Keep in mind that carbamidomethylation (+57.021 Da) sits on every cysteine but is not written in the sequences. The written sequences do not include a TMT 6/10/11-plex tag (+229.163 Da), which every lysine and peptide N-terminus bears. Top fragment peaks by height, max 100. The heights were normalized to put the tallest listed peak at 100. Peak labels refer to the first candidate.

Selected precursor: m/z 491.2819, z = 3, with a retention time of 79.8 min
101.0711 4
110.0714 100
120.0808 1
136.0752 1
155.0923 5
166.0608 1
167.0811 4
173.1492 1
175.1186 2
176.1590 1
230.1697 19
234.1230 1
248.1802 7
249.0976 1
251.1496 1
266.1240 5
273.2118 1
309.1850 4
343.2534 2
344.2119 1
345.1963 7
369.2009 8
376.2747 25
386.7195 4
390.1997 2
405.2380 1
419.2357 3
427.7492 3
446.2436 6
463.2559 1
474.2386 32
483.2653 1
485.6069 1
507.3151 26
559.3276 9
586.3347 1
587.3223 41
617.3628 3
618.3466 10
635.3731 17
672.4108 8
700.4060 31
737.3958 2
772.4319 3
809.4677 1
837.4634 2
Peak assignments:
imm(Q) 101.0711
imm(H) 110.0714
intact tag 230.1697
internal-LH 251.1496
internal-HQ 266.1240
b1 345.1963
y1 376.2747
y4 2+ 386.7195
b5 2+ 419.2357
a2 446.2436
b2 474.2386
b6 2+ 483.2653
precursor-NH3 3+ 485.6069
y2 507.3151
a3 559.3276
b3 587.3223
y3-H2O 617.3628
y3-NH3 618.3466
y3 635.3731
a4 672.4108
b4 700.4060
y4 772.4319
a5 809.4677
b5 837.4634
Call: DELLHQMK
Chance of being right: 0.99
Lower-ranked matches: none close
Modified residues: only the fixed ones; Mass error: -2.1 ppm; Matched intensity: 87%; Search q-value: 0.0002; Protein: Bridge-like lipid transfer protein family member 3B (Bltp3b, A2RSJ4); Position in protein: 1446-1453; Neutral mass: 1470.824 Da; Residues whose order the peaks leave open: none

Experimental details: The analysed material came from Mus musculus. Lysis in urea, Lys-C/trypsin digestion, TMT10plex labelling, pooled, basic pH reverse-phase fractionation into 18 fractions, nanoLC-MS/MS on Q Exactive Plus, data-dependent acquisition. Protease for the digest: trypsin. Tandem mass spectra were obtained by HCD.